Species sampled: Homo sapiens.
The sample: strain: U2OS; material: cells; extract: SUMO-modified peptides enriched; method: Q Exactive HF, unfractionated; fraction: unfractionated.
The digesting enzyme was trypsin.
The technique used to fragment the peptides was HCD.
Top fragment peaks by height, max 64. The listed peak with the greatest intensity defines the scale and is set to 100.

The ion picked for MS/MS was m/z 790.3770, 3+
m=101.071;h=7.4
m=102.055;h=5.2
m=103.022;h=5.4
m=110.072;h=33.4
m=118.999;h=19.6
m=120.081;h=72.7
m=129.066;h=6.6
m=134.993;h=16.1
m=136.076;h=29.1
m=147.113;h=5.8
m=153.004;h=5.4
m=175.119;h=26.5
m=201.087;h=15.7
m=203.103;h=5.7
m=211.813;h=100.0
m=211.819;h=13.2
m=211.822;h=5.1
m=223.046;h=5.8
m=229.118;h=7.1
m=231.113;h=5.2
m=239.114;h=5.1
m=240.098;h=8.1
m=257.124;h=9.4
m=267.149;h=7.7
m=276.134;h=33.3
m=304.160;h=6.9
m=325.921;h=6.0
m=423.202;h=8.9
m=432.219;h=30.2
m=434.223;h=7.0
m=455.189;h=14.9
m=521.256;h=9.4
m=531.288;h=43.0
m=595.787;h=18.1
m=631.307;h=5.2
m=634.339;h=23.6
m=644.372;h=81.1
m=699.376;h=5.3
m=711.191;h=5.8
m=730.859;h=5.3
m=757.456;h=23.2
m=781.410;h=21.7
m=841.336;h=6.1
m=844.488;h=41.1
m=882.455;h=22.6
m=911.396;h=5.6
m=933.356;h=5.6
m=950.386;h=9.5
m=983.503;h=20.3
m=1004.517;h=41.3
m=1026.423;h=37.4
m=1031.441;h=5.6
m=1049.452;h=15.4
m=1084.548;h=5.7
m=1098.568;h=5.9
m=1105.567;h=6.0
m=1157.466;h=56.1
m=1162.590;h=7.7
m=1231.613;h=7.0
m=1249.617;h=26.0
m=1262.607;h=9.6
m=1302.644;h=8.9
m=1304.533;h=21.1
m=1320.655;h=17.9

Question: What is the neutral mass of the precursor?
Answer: Computed: 2368.109 Da. Method: (m/z − 1.00728) × 3.

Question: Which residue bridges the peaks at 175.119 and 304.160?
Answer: For a gap of 129.041, the match is glutamate (E), with residue mass 129.043.

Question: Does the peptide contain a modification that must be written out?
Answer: Yes. To report: carbamidomethylation on C15.

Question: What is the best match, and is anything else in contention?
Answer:
1) ESANGFETNVASGTC[Carbamidomethyl]SIIVQER - 99%

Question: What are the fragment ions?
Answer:
mz,ion
101.071,imm(Q)
102.055,a1
120.081,imm(F)
175.119,y1
304.160,y2
432.219,y3
531.288,y4
644.372,y5
757.456,y6
844.488,y7
933.356,b9-NH3
950.386,b9
1004.517,y8
1031.441,b10-H2O
1049.452,b10
1105.567,y9
1162.590,y10
1231.613,y11-H2O
1249.617,y11
1302.644,y12-H2O
1320.655,y12

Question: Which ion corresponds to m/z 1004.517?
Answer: The ion y8 gives the peak at m/z 1004.517; it corresponds to the last 8 residues (CSIIVQER), charge 1+.

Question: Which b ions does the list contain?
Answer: b9 and b10.

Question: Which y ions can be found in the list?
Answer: y1, y2, y3, y4, y5, y6, y7, y8, y9, y10, y11 and y12.

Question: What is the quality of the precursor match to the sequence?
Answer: By calculation the m/z is 790.3728, which means an error of +5.3 ppm.